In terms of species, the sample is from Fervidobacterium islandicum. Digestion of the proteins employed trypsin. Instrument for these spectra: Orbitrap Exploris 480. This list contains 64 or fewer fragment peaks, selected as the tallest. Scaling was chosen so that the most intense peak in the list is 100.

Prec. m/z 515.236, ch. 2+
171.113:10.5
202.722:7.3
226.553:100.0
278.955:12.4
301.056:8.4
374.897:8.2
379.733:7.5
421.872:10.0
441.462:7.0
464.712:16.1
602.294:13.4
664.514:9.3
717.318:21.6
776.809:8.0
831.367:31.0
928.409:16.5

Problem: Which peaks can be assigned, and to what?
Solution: 602.294 -> y4, 717.318 -> y5, 831.367 -> y6, 928.409 -> y7, 464.712 -> y7 2+, 171.113 -> a2

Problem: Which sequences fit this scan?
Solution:
1. TPNDTYYR | 99%

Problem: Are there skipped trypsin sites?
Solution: No, none.

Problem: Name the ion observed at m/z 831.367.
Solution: The peak at m/z 831.367 is y6: the last 6 residues (NDTYYR), charge 1+.

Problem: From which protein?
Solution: S8 family serine peptidase (NA23_05775, A0AAI8CLQ9), residues 119 to 126.